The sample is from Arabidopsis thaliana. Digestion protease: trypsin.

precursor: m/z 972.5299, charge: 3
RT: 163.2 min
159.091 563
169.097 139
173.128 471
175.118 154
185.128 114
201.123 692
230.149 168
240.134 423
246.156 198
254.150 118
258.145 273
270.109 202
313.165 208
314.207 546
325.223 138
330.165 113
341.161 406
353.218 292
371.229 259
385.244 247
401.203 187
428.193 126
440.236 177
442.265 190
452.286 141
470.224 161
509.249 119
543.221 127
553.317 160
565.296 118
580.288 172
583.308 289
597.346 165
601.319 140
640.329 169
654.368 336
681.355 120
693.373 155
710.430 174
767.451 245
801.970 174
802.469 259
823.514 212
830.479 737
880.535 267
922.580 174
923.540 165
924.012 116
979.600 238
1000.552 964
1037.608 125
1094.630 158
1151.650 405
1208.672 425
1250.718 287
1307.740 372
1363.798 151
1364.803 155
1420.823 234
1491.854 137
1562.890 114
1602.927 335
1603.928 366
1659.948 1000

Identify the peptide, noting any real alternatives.
SIIASELSDPGWPAALVNDVLLTLH[Carbamidomethyl]AR [0.90]

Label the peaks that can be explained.
y1	175.118
y2	246.156
y3	440.236
y4	553.317
y5	654.368
y6	767.451
y7	880.535
y8	979.600
y9	1094.630
y10	1208.672
y11	1307.740
y12	1420.823
y13	1491.854
y14	1562.890
y15	1659.948
y15^2+	830.479
y18^2+	1000.552
b2	201.123
b3	314.207
b4	385.244
b6	601.319
b6-H2O	583.308
a2	173.128
internal PA	169.097
internal IA	185.128
internal PAA	240.134
internal DPG	270.109
internal SEL	330.165
internal PGW	341.161
internal PAAL	353.218
internal IASE	401.203
internal PAALV	452.286
internal PGWPA	509.249
internal PGWPAA	580.288
imm(W)	159.091

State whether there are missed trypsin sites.
It has none.

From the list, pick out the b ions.
b2, b3, b4 and b6.

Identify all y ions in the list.
y1, y2, y3, y4, y5, y6, y7, y8, y9, y10, y11, y12, y13, y14, y15 and y18.

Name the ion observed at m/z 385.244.
At m/z 385.244 the ion is b4, which denotes the first 4 residues (SIIA), charge 1+.